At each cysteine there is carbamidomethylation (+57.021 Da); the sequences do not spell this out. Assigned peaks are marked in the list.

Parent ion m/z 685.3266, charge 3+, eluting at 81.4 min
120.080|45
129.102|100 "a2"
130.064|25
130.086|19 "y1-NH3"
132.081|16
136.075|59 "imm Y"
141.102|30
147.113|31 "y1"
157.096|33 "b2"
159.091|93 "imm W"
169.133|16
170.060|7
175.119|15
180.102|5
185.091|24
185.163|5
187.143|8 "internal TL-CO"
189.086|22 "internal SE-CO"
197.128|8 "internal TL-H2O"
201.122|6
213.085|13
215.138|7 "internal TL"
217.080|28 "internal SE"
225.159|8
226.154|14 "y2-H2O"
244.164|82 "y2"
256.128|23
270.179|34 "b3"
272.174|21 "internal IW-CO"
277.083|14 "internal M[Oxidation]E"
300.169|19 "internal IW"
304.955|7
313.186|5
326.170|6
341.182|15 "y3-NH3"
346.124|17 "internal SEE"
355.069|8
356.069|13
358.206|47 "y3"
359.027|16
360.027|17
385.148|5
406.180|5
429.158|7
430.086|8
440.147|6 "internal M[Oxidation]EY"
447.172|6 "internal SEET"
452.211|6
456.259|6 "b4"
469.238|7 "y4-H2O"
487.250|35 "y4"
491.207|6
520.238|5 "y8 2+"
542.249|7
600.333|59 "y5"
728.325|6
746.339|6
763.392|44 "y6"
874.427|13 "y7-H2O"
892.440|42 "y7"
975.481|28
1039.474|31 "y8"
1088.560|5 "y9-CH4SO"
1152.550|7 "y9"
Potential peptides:
#1 GVIWSEETLM[Oxidation]EYLENPK (99%)
Elemental formula: C92H140N20O31S
Calculated mass: 2052.9714 Da
Mass error: -6.5 ppm
Share of listed intensity explained: 70%
Cleavages seen: 12 of 16
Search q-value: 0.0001
Protein: Cytochrome c, testis-specific (Cyct, P00015)
Location: 57-73
Organism: Mus musculus
Order not fixed by the main ion series: G1-V2, S5-T8

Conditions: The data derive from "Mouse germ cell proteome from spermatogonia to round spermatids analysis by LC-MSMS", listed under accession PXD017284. The analysed material came from Mus musculus. Digest: trypsin. Fragmentation: HCD; instrument: Q Exactive HF.